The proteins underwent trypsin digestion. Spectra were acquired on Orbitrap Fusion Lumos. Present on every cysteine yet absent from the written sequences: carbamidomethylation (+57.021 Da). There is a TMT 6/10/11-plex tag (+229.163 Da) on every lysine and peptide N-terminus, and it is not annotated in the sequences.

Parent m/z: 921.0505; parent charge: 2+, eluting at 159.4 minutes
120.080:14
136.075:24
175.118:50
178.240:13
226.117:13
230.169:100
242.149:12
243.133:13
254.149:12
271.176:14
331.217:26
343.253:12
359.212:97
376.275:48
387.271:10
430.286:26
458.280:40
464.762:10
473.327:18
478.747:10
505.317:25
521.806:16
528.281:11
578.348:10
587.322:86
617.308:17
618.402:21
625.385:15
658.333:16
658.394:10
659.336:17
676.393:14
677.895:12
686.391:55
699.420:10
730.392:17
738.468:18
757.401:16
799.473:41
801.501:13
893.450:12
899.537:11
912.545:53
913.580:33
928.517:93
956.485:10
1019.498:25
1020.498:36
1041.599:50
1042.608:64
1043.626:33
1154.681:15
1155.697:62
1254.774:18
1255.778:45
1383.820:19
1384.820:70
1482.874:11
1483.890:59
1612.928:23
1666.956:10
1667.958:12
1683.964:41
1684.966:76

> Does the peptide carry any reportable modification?
Nope.

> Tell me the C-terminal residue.
R = arginine.

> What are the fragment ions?
175.118 -> y1+, 230.169 -> cleaved tag, 242.149 -> internal IQ, 243.133 -> internal LE, 271.176 -> y2-NH3+, 331.217 -> a1+, 359.212 -> b1+, 387.271 -> y3+, 430.286 -> a2+, 458.280 -> b2+, 587.322 -> b3+, 658.394 -> a4+, 686.391 -> b4+, 799.473 -> b5+, 913.580 -> y8+, 928.517 -> b6+, 1041.599 -> b7+, 1042.608 -> b7+ isotope, 1154.681 -> b8+, 1155.697 -> y10+, 1254.774 -> y11+, 1383.820 -> y12+, 1482.874 -> y13+

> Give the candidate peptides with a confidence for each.
EVEVLEIIQATVIR
Confidence: confident

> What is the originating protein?
Major vault protein (MVP, A0ABI7ZBV4), residues 156 to 169; the same sequence is also encoded elsewhere (other genes: 1).